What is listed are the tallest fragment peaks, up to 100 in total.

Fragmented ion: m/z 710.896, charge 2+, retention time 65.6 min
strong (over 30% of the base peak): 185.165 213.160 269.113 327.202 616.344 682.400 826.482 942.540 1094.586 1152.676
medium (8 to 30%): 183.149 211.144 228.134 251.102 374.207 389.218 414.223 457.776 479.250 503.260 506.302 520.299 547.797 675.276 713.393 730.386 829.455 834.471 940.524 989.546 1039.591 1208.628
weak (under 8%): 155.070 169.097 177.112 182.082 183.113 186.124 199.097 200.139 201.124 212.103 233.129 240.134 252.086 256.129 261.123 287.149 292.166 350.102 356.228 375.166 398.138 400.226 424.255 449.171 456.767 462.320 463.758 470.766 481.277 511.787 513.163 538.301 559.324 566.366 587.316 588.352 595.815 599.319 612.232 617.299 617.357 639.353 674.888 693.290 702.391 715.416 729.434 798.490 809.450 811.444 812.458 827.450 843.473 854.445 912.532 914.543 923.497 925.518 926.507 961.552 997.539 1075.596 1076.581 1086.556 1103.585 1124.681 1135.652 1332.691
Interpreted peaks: y2 +YS (269.113), y4 +PI (479.250), y7 +KNL (834.471), y8 +Y (997.539), y9 +P (1094.586), y9(2+) (547.797), y10 +N (1208.628), b2 +VI (213.160), b3 +N (327.202), b4 +P (424.255), b5 +Y (587.316), b6 +K (715.416), b7 +N (829.455), b8 +L (942.540), b9 +P (1039.591), b9(2+) (520.299), b10 +I (1152.676), y2-H2O (251.102), y9-H2O (1076.581), y10-H2O(2+) (595.815), b7-H2O (811.444), b8-NH3 (925.518), b9-NH3(2+) (511.787), b10-NH3 (1135.652), a2 (185.165), a5 (559.324), a8 (914.543), a10 (1124.681), internal LP-CO (183.149), internal IN-CO (200.139), internal LP (211.144), internal NP (212.103), internal IN (228.134), internal PY-CO (233.129), internal PY (261.123), internal YK (292.166), internal KNL (356.228), internal PIY (374.207), internal NPY (375.166), internal PYK (389.218), internal NPYK (503.260), internal PYKNL (616.344), internal PYKNLP (713.393)
Peptide matches:
  VINPYKNLPIYS	confident, 99%
Modified residues: none
Elemental formula: C68H105N15O18
Explained intensity: 65%
Backbone bonds with an ion: 9 of 11
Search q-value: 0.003
Precursor neutral mass: 1419.777 Da
Order taken from the database: V1-I2, Y11-S12

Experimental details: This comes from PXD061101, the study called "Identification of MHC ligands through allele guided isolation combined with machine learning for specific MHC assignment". Sample from Homo sapiens. The sample: strain: LP-1; material: cell line MHC class I immunopeptides; extract: sequential acetonitrile elution (mix). There was no protease digestion in this experiment. Instrument: Q Exactive, HCD.